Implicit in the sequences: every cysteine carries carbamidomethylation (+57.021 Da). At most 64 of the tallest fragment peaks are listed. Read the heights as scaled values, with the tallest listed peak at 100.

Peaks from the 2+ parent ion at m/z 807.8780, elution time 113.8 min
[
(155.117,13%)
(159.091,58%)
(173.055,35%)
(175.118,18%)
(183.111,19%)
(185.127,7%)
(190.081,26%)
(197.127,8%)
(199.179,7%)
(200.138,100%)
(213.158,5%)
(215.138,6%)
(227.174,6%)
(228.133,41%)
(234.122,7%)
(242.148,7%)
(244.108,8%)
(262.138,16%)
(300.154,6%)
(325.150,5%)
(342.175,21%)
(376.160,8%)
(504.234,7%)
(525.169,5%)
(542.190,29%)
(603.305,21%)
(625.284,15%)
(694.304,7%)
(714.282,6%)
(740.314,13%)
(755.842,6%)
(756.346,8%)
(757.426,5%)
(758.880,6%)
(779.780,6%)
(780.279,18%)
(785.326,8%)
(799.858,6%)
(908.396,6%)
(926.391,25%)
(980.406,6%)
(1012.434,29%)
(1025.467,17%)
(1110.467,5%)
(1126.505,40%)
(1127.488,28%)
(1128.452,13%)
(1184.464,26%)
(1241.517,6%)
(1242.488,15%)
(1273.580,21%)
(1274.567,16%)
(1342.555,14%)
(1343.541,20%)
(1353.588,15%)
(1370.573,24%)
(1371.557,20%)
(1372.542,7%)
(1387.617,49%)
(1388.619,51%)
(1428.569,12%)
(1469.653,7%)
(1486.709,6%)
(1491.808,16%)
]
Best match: NINFTVWDVGGQDK and a sodium ion in place of a proton (+21.982 Da), position not fixed by the fragments, fairly high, 90%
Neutral mass: 1613.741 Da
Labelled peaks:
* 159.091 = W immonium
* 200.138 = a2+
* 228.133 = b2+
* 262.138 = y2+
* 325.150 = b3-NH3+
* 342.175 = b3+
* 504.234 = y5+
* 603.305 = y6+
* 694.304 = y12++
* 740.314 = y7+
* 926.391 = y8+
* 1012.434 = b8+
* 1025.467 = y9+
* 1126.505 = y10+
* 1273.580 = y11+
* 1387.617 = y12+
* 1388.619 = y12+ 13C

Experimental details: Proteins were digested with trypsin. Fragmentation by HCD; spectra measured on Q Exactive.